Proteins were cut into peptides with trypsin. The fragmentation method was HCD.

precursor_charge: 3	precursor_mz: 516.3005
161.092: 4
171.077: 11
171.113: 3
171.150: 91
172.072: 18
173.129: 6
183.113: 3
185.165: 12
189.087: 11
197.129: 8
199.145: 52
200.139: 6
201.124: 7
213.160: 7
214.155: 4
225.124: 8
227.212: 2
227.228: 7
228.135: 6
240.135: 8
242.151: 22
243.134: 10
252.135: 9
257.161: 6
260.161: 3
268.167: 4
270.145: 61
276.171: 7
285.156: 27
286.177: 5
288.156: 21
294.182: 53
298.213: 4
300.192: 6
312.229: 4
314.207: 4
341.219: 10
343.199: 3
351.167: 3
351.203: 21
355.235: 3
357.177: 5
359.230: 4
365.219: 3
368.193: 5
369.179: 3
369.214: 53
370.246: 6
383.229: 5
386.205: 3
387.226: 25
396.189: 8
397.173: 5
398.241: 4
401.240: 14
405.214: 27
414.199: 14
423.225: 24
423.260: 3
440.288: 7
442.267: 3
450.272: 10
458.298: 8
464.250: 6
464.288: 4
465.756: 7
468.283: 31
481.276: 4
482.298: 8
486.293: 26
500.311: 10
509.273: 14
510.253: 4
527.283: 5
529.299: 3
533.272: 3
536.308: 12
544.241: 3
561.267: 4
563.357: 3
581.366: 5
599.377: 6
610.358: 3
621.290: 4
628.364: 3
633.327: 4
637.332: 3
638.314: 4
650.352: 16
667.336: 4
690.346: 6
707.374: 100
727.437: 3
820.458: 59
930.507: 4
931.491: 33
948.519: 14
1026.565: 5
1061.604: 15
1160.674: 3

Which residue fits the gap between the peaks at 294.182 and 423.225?
It works out to 129.043, which fits glutamate (E) (residue mass 129.043).

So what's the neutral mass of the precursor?
1545.880 Da; that is (m/z − 1.00728) times 3.

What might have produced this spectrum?
VVSTVLQLGNIEFK, 0.99

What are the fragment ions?
* 161.092 = int ST-CO
* 171.077 = int ST-H2O
* 171.113 = int LG
* 171.150 = a2
* 172.072 = int GN
* 173.129 = int TV-CO
* 183.113 = int TV-H2O
* 185.165 = int VL-CO
* 189.087 = int ST
* 199.145 = b2
* 200.139 = int NI-CO
* 201.124 = int TV
* 213.160 = int VL
* 214.155 = int LQ-CO
* 225.124 = int IE-H2O
* 228.135 = int NI
* 242.151 = int LQ
* 243.134 = int IE
* 268.167 = b3-H2O
* 270.145 = int VST-H2O
* 276.171 = y2-H2O
* 285.156 = int LGN
* 286.177 = b3
* 288.156 = int VST
* 294.182 = y2
* 314.207 = int TVL
* 341.219 = int VLQ
* 355.235 = int LQL
* 357.177 = int NIE
* 359.230 = a4
* 369.214 = b4-H2O
* 387.226 = b4
* 398.241 = int LGNI
* 401.240 = int STVL
* 405.214 = y3-H2O
* 414.199 = int GNIE
* 423.225 = y3
* 442.267 = int TVLQ
* 458.298 = a5
* 465.756 = y8-H2O²⁺
* 468.283 = b5-H2O
* 486.293 = b5
* 536.308 = y4
* 581.366 = b6-H2O
* 599.377 = b6
* 633.327 = y5-NH3
* 650.352 = y5
* 690.346 = y6-NH3
* 707.374 = y6
* 727.437 = b7
* 820.458 = y7
* 930.507 = y8-H2O
* 931.491 = y8-NH3
* 948.519 = y8
* 1061.604 = y9
* 1160.674 = y10